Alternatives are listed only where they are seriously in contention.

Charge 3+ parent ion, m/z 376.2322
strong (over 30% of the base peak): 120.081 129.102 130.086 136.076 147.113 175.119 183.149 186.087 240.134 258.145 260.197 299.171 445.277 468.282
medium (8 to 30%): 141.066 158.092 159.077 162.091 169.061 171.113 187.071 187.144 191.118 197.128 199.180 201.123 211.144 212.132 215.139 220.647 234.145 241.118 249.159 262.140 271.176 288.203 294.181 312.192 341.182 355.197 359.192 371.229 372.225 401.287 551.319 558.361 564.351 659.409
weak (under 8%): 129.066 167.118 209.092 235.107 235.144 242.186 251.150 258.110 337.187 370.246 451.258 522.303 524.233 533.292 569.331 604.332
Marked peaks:
| m/z | ion |
|---|---|
| 147.113 | y1 |
| 260.197 | y2 |
| 445.277 | y4 |
| 558.361 | y5 |
| 659.409 | y6 |
| 258.145 | b2 |
| 355.197 | b3 |
| 468.282 | b4 |
| 569.331 | b5 |
| 129.102 | y1-H2O |
| 130.086 | y1-NH3 |
| 242.186 | y2-H2O |
| 370.246 | y3-H2O |
| 371.229 | y3-NH3 |
| 240.134 | b2-H2O |
| 241.118 | b2-NH3 |
| 337.187 | b3-H2O |
| 451.258 | b4-NH3 |
| 551.319 | b5-H2O |
| 294.181 | int PIT-H2O |
| 299.171 | int LGQ |
| 312.192 | int PIT |
Possible sequences:
* KEPITLGQLK | firm
Modifications: none
Formula: C51H91N13O15
Calculated mass: 1125.6758 Da
Precursor error: -0.9 ppm
Matched intensity: 45%
Backbone bonds with an ion: 7 of 9
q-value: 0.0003
Protein match: peptidylprolyl isomerase (TDE_1658, Q73M52)
Taxon: Treponema denticola
Residues the ladder does not order: K1-E2, G7-Q8

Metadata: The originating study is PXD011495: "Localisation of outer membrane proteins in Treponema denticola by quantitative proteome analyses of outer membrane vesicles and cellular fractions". The origin of the sample is Treponema denticola ATCC 35405. The sample: strain: ATCC 35405. The peptides come from proteins digested with trypsin. Note that the instrument was Q Exactive.